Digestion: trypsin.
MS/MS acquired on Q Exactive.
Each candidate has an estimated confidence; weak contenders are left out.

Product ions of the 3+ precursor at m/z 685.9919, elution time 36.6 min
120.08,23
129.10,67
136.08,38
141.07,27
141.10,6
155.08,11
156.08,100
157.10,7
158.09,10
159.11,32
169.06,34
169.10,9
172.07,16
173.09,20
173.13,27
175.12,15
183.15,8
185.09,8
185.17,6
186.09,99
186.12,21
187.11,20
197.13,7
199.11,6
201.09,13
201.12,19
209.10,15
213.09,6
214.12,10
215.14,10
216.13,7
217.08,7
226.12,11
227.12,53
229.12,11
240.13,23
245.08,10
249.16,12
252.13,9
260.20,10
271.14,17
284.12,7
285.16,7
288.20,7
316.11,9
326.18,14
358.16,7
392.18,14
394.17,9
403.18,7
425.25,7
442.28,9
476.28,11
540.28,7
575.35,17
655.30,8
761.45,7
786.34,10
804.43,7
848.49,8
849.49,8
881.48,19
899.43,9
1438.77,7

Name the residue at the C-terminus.
The residue is histidine (H).

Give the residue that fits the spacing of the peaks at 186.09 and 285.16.
The spacing of 99.07 matches valine (V), whose residue mass is 99.07.

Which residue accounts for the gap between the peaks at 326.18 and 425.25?
The gap equals 99.07 and corresponds to valine (V), which has a residue mass of 99.07.

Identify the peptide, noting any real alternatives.
ANVGNVEESEKLMDDVVAH
Confidence in the match: 0.99

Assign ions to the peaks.
156.08 (y(1)), 158.09 (a(2)), 169.06 (b(2)-NH3), 186.09 (b(2)), 209.10 (y(2)-H2O), 227.12 (y(2)), 271.14 (int(NVG)), 285.16 (b(3)), 326.18 (y(3)), 358.16 (int(VEE)), 425.25 (y(4)), 540.28 (y(5)), 655.30 (y(6)), 786.34 (y(7)), 899.43 (y(8))

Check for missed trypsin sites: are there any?
1, after K11.

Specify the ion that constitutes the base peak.
m/z: 156.08 | Ion: y(1) | Description: the last residue (H), charge 1+

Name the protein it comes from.
1,3,8-trihydroxynaphthalene reductase (BRM2, O93802, Alternaria alternata), residues 71 to 89 (shared; other genes: 2).